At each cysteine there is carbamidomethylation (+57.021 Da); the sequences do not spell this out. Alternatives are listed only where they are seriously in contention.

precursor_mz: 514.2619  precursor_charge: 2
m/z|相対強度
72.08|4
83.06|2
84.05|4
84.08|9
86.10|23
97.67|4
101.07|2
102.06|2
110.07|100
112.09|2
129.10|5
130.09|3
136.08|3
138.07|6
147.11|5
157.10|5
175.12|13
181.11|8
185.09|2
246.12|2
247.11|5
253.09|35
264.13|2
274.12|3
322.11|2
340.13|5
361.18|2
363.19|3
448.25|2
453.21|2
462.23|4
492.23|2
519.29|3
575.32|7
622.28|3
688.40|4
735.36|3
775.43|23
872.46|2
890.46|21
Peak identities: 175.12 (y(1)), 361.18 (y(3)), 462.23 (y(4)), 575.32 (y(5)), 688.40 (y(6)), 775.43 (y(7)), 890.46 (y(8)), 253.09 (b(2)), 340.13 (b(3)), 453.21 (b(4)), 322.11 (b(3)-H2O), 84.05 (imm(E-H2O)), 86.10 (imm(L/I)), 102.06 (imm(E)), 110.07 (imm(H)), 112.09 (imm(R-NH3))
Putative IDs: {"HDSILTGER": 0.99}
Modified residues: none
Theoretical neutral mass: 1026.5094 Da
Backbone bonds with an ion: 7 of 8
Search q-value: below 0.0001
Taxon: Leishmania tarentolae
Observed mass: 1026.509 Da

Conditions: Organisms in this study: Leishmania tarentolae and Trypanosoma cruzi cruzi. Cleavage enzyme: trypsin. Measured on Q Exactive (HCD).